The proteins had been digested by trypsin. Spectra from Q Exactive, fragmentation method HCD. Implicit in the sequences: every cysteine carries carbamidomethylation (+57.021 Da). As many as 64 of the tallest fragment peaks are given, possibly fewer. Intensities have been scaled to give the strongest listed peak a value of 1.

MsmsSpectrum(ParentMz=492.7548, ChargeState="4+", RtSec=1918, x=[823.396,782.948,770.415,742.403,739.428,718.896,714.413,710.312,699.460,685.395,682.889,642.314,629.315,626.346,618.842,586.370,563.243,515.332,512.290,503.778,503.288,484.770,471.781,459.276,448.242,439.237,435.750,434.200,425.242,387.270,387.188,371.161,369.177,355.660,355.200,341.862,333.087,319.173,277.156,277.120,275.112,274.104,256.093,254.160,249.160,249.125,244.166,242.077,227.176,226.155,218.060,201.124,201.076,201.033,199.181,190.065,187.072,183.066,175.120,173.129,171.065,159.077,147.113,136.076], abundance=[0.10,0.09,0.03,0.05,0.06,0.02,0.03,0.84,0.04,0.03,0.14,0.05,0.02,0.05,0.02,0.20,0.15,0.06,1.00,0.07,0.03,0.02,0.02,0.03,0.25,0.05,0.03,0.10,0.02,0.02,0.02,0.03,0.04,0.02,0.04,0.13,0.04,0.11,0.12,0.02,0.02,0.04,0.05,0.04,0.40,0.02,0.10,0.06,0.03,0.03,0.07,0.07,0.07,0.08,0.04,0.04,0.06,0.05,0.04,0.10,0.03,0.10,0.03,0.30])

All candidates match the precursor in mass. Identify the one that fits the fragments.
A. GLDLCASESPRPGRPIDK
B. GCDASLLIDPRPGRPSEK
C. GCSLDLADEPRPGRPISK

B.

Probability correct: 0.99
Annotated peaks: y9²⁺ = 512.29, y12²⁺ = 682.89, y9³⁺ = 341.86, y14²⁺ = 782.95, y9-NH3²⁺ = 503.78, b2 = 218.06, y13²⁺ = 739.43, int. DAS-H2O = 256.09, y11²⁺ = 626.35, a2 = 190.07, b3 = 333.09, int. DAS = 274.10, y1 = 147.11, y7 = 770.42, y9-H2O²⁺ = 503.29, int. DASL = 387.19
Probably co-isolated: YLFEDGSR [z=2] - y1 = 175.12, b2 = 277.16, y3 = 319.17, y4 = 434.20, y5 = 563.24, y6 = 710.31, y7 = 823.40